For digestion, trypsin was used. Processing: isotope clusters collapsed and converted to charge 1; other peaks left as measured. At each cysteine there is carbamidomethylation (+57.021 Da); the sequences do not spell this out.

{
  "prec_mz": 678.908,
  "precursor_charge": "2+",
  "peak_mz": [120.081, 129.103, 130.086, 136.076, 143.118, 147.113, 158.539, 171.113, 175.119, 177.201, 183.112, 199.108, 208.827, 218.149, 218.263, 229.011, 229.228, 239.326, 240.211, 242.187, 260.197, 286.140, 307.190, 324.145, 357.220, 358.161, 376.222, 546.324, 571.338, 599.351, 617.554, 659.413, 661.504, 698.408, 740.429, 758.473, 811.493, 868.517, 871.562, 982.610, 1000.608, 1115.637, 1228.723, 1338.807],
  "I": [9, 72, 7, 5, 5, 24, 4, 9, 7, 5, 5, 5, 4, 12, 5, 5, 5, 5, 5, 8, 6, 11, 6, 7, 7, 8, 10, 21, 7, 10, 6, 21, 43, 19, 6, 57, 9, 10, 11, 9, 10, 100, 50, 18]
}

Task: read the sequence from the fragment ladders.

The precursor has m/z 678.908 and charge 2+, which gives a neutral mass of 1355.801 Da.

Reading from the C-terminal end, the y series starts at water plus a proton (19.018):
y1 147.113: +128.095 = K
y2 218.149: +71.036 = A
y4 376.222: +158.073 = a gap, perhaps A + S, or G + T
y6 546.324: +170.102 = a gap, perhaps A + V, or G + L/I
y7 659.413: +113.089 = L/I
y8 758.473: +99.060 = V
y9 871.562: +113.089 = L/I
y10 1000.608: +129.046 = E
y11 1115.637: +115.029 = D
y12 1228.723: +113.086 = L/I
From the final y ion to the whole peptide (MH+): 128.09 = K

Take a proton (1.007) as the start and read the b series from the N-terminus:
b2 242.187: +241.180 = a gap, perhaps K + L/I
b? 599.351: +357.164 = residues left unassigned
b? 698.408: +99.057 = V
b? 811.493: +113.085 = L/I
b? 868.517: +57.024 = G

Joining the ladders at b 868.517 and y 376.222: 113.08 = L/I

From these steps alone: KLDELVLGL[158.073 Da]AK. L is written for L/I.

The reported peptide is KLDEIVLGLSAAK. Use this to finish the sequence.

SA accounts for the 158.073 gap (calc. 158.069).
The peptide's calculated mass is 1355.802 Da.

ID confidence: 99%
Peaks accounted for:
mz,ion
1115.64,y11
129.10,y1-18
758.47,y8
1228.72,y12
147.11,y1
546.32,y6
659.41,y7
698.41,b6
218.15,y2
871.56,y9
868.52,b8
1000.61,y10
599.35,b5
376.22,y4
811.49,b7
171.11,int LG
982.61,y10-18
242.19,b2
358.16,int LDE
130.09,y1-17
143.12,int LG-28